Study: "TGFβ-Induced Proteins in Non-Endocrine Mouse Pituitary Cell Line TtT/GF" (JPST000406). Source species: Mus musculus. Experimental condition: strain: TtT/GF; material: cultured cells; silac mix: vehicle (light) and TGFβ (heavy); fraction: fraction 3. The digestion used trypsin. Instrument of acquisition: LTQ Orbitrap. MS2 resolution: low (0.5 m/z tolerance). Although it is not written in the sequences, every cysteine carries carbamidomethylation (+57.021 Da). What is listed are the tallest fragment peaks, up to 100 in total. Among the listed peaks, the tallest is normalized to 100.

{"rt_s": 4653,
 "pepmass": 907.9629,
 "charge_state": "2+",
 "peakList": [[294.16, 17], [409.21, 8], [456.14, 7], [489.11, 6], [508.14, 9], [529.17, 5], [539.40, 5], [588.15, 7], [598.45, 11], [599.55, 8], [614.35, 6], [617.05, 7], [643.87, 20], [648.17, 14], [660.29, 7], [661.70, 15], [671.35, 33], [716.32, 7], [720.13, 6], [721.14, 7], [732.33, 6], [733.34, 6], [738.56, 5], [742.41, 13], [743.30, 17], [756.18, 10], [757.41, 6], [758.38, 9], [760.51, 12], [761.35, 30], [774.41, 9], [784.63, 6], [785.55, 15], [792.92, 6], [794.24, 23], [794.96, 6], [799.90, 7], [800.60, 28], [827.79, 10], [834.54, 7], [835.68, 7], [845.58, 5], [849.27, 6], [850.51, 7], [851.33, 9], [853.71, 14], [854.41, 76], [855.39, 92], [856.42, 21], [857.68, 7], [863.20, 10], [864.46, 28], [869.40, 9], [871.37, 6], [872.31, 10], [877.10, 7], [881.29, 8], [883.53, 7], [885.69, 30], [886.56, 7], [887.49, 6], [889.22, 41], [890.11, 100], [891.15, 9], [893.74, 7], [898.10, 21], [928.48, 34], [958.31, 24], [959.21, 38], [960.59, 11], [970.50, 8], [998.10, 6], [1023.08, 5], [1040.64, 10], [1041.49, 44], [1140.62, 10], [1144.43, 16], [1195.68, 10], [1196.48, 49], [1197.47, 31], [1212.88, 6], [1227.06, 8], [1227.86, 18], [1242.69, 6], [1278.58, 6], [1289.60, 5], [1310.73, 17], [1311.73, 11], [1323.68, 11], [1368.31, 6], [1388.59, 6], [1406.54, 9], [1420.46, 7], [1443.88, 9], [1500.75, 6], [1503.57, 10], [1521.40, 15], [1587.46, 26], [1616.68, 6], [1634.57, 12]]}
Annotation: 1041.49 -> y8+; 928.48 -> y7+; 671.35 -> y5+; 800.60 -> y6+; 1227.86 -> y10+; 294.16 -> y2+; 1144.43 -> b11+; 785.55 -> y14-H2O++; 1634.57 -> b15+; 1503.57 -> b14-H2O+; 1140.62 -> y9+; 756.18 -> b8-H2O+; 508.14 -> y4+; 869.40 -> b9-H2O+; 1406.54 -> b13+; 774.41 -> b8+; 1443.88 -> y12+; 409.21 -> y3+; 588.15 -> b6+; 614.35 -> y10++; 1388.59 -> b13-H2O+; 1500.75 -> y13+; 1616.68 -> b15-H2O+; 1289.60 -> b12-H2O+
Peptide: VQSGSESVIQEYVDLR[Label:13C(6)]
Estimated confidence: 99%
Runners-up: n/a
Mods: a heavy SILAC label on R16 | Monoisotopic mass: 1813.9153 Da | Precursor mass error: -2.3 ppm | Share of listed intensity explained: 23% | Backbone bonds with an ion: 12 of 15 | From protein: Plectin (Plec, Q9QXS1) | Residues: 1450-1465 | Species: Mus musculus | Order not shown by the fragments: V1-S3, S5-E6